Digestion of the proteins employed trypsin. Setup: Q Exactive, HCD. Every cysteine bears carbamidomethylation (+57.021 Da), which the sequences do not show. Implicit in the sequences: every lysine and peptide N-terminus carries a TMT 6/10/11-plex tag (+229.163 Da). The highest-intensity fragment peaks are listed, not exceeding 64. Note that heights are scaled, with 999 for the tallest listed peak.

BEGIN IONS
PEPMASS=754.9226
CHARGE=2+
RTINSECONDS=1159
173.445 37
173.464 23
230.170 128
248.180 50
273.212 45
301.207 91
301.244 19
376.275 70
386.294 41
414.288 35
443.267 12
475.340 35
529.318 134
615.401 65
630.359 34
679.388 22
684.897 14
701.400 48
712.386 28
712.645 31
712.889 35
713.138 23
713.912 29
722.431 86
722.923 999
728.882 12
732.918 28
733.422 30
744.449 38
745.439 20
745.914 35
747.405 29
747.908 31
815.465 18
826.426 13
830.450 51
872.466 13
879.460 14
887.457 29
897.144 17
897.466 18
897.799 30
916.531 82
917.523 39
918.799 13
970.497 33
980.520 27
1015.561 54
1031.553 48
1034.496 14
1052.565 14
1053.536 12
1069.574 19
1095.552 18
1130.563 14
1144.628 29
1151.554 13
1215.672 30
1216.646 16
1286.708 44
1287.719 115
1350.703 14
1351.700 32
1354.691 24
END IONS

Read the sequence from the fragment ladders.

Precursor record: m/z 754.9226 | charge 2+ | neutral mass 1507.831 Da.

y ions read from the C-terminal end; the starting point is water plus a proton (19.018):
y1 376.275: +357.257 = K(+229.16)
y2 475.340: +99.065 = V
y4 679.388: +204.048 = a gap that could be G + M(+15.99)
y6 879.460: +200.072 = a gap that could be A + E
y7 980.520: +101.060 = T
y8 1095.552: +115.032 = D
Delta (MH+ - last y): 413.29 = a gap that could be A + L/I, after taking off the terminal +229.16

b ladder, starting at 1.007 for a proton, read from the N-terminus:
b1 301.207: +300.200 = A with the terminal +229.16
b2 414.288: +113.081 = L/I
b3 529.318: +115.030 = D
b4 630.359: +101.041 = T
b5 701.400: +71.041 = A
b6 830.450: +129.050 = E
b7 887.457: +57.007 = G
b8 1034.496: +147.039 = M(+15.99)
Going from the last b ion to the whole peptide (MH+ minus water): 456.33 = a gap that could be K(+229.16) + V

Record: peptide AIDTAEGM(ox)VK, matched; mass 1507.832 Da, calculated. Caveat: nothing in these steps tells L from I.

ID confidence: firm, 99%
Peak labels: 230.17 [tag ion]; 273.21 [a1]; 301.21 [b1]; 376.28 [y1]; 386.29 [a2]; 414.29 [b2]; 475.34 [y2]; 529.32 [b3]; 615.40 [y4-CH4SO]; 630.36 [b4]; 679.39 [y4]; 701.40 [b5]; 722.92 [parent-CH4SO++]; 745.91 [parent-H2O++]; 830.45 [b6]; 879.46 [y6]; 887.46 [b7]; 970.50 [b8-CH4SO]; 980.52 [y7]; 1031.55 [y8-CH4SO]; 1034.50 [b8]; 1095.55 [y8]; 1144.63 [y9-CH4SO]